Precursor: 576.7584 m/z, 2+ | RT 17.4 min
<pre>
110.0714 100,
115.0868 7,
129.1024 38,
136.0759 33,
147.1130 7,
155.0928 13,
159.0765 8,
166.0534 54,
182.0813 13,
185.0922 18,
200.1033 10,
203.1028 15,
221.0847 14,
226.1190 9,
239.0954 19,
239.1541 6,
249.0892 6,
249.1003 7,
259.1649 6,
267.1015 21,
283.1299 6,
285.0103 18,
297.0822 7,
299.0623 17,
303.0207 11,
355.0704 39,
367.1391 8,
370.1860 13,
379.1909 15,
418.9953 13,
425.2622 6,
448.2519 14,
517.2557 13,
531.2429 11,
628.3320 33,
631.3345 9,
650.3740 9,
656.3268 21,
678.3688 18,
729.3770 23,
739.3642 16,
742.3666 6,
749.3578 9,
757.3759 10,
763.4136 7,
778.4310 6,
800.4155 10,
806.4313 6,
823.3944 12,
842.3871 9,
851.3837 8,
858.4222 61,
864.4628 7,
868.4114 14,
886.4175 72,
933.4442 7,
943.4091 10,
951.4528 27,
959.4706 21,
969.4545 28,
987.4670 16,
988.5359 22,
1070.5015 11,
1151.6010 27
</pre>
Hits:
  HQRSFTETM[Oxidation]	almost certain
Mods: oxidation on M9; Chemical formula: C47H73N15O17S; Error: -0.6 ppm; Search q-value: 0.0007; Species: Homo sapiens; Measured neutral mass: 1151.502 Da; Order not shown by the fragments: H1-F5
Ion assignments: 166.0534 y1 +M[Oxidation] | 267.1015 y2 +T | 656.3268 b5 | 757.3759 b6 +T | 379.1909 b6^2+ | 886.4175 b7 +E | 987.4670 b8 +T | 203.1028 y2-CH4SO | 249.0892 y2-H2O | 823.3944 y7-CH4SO | 951.4528 y8-CH4SO | 249.1003 b2-NH3 | 739.3642 b6-H2O | 370.1860 b6-H2O^2+ | 868.4114 b7-H2O | 969.4545 b8-H2O | 628.3320 a5 | 729.3770 a6 | 858.4222 a7 | 959.4706 a8 | 110.0714 H immonium

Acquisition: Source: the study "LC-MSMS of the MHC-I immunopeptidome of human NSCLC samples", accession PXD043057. Taxonomy: Homo sapiens. The sample: material: lung tumor tissue; clinical group: non-small cell lung carcinoma; extract: MHC class I immunoprecipitation (W6/32), eluted peptides. Sample preparation did not include digestion with a protease. Data acquired on orbitrap.